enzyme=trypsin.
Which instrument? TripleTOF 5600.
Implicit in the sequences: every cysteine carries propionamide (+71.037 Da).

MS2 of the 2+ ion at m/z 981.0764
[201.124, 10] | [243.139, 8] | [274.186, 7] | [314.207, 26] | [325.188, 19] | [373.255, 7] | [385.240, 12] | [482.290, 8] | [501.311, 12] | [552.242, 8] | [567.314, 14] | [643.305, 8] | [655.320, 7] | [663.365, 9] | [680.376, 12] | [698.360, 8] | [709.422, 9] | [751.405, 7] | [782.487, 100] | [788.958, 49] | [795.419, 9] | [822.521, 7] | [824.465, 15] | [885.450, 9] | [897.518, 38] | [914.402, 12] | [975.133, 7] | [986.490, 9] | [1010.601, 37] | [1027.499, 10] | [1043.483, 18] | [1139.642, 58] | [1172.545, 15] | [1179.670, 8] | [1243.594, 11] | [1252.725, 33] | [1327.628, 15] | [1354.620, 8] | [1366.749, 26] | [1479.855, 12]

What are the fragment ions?
m/z 274.186: y2
m/z 373.255: y3
m/z 501.311: y4
m/z 782.487: y7
m/z 897.518: y8
m/z 1010.601: y9
m/z 1139.642: y10
m/z 1252.725: y11
m/z 1366.749: y12
m/z 1479.855: y13
m/z 788.958: y14++
m/z 824.465: y15++
m/z 201.124: b2
m/z 314.207: b3
m/z 385.240: b4
m/z 482.290: b5
m/z 709.422: b7
m/z 822.521: b8
m/z 1179.670: b11
m/z 325.188: internal-PLN
m/z 567.314: internal-PLNLE

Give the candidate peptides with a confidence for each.
1. SLLAPLNLEIDPAIQVVR - 99%

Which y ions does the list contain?
y2, y3, y4, y7, y8, y9, y10, y11, y12, y13, y14 and y15.